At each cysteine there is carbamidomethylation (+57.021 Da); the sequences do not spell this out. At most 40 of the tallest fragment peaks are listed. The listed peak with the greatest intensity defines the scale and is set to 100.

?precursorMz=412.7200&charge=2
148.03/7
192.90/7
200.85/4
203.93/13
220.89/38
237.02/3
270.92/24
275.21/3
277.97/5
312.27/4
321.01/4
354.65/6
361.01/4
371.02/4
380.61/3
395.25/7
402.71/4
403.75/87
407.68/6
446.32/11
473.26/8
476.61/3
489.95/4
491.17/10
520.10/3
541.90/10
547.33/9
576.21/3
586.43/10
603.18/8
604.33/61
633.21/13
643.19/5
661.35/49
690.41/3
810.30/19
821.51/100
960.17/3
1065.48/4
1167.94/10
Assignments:
203.93: y2 +GK
446.32: y4 +EI
547.33: y5 +T
604.33: y6 +G
661.35: y7 +G
220.89: b2 +YG
277.97: b3 +G
586.43: y6-H2O
361.01: b4-H2O
491.17: b5-NH3
603.18: b6-H2O
403.75: prec-H2O++
Candidate sequences:
- YGGTEIGK	almost certain, 99%
Modifications: none; Mass error: +21.6 ppm; Bonds covered: 5 of 7; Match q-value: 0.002; Protein: Cadherin domain-containing protein, DUF4347 (dnm_038860, A0A975BLU0); Protein positions: 5753-5760; Residues whose order the peaks leave open: E5-I6, G7-K8

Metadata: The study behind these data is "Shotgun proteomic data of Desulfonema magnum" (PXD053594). organism=Desulfonema magnum str. Montpellier. Conditions of this sample: material: cells; medium: 4-hydroxybenzoate; extract: whole-cell lysate, in-solution tryptic digest (shotgun). Protease: trypsin. Measurements were performed with Bruker Daltonics amaZon series as the instrument. Fragment tolerance: 0.5 m/z.